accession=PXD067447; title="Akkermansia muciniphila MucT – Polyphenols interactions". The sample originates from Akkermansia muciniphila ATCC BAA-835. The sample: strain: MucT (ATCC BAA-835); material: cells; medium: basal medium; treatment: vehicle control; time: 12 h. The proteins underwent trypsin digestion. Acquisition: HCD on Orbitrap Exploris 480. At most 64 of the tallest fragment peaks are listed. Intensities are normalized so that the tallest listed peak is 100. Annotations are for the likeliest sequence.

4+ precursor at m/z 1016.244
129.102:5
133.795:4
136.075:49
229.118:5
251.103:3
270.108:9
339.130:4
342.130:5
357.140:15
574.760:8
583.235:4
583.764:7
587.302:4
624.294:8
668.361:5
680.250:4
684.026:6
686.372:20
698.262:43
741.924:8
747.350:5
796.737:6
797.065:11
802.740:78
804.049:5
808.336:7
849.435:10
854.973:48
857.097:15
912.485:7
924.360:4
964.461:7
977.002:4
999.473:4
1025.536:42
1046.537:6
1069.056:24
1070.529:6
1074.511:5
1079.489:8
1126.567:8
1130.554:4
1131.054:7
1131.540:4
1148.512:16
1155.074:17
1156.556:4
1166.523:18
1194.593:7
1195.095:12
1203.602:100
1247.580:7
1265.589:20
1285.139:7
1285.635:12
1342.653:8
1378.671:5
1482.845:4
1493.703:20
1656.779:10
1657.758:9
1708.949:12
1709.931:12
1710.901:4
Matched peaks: y8 at 1046.537, y12 at 1482.845, y12 2+ at 741.924, y14 +PE at 1708.949, y14 2+ at 854.973, y15 2+ +D at 912.485, y16 2+ +E at 977.002, y17 2+ +P at 1025.536, y17 3+ at 684.026, y18 2+ +S at 1069.056, y19 2+ +D at 1126.567, y20 2+ +G at 1155.074, y21 2+ +P at 1203.602, y21 3+ at 802.740, y22 2+ +Y at 1285.139, y22 3+ at 857.097, y23 2+ +D at 1342.653, b5 at 587.302, b6 +V at 686.372, b7 +Y at 849.435, b8 +D at 964.461, b9 +D at 1079.489, b10 +S at 1166.523, b10 2+ at 583.764, b11 +V at 1265.589, b12 +L at 1378.671, b13 +D at 1493.703, b13 2+ at 747.350, b14 +Y at 1656.779, y1-H2O at 129.102, y21-H2O 2+ at 1194.593, y21-NH3 2+ at 1195.095, b6-H2O at 668.361, b10-H2O at 1148.512, b10-H2O 2+ at 574.760, b11-H2O at 1247.580, b11-H2O 2+ at 624.294, internal LD at 229.118, internal SY at 251.103, internal PGD at 270.108, internal PED at 342.130, internal PGDS at 357.140, internal PGDSPE at 583.235, immonium Y at 136.075, y22 2+ iso1 at 1285.635
Hits: {"KLDETVYDDSVLDYPGDSPEDPEPLLIHRESYNLK": "secure, 99%"}
Formula: C180H273N43O64 | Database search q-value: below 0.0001 | Order taken from the database: K1-T5, P22-E23, P24-I27, H28-K35